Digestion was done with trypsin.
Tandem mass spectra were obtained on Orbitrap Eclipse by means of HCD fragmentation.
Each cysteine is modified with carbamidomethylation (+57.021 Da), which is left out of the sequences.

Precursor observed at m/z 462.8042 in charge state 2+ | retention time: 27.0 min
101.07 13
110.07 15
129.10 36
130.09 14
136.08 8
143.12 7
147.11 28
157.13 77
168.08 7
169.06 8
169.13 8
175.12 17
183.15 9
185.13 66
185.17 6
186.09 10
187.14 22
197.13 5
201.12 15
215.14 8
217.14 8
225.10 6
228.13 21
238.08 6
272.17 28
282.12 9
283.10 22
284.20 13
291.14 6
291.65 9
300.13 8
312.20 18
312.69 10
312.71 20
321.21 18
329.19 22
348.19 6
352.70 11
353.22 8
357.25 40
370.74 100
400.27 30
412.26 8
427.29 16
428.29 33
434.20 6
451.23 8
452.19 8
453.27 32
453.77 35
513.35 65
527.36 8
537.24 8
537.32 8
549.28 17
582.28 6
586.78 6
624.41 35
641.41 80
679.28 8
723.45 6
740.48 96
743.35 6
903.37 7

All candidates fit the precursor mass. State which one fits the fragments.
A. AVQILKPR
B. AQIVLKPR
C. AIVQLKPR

It's C: AIVQLKPR.

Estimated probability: 0.99
Explained peaks: 101.07 = immonium Q; 157.13 = a(2); 175.12 = y(1); 185.13 = b(2); 228.13 = internal VQ; 272.17 = y(2); 284.20 = b(3); 312.69 = y(5)-NH3^2; 321.21 = y(5)^2; 370.74 = y(6)^2; 400.27 = y(3); 412.26 = b(4); 427.29 = y(7)^2; 513.35 = y(4); 641.41 = y(5); 723.45 = y(6)-NH3; 740.48 = y(6)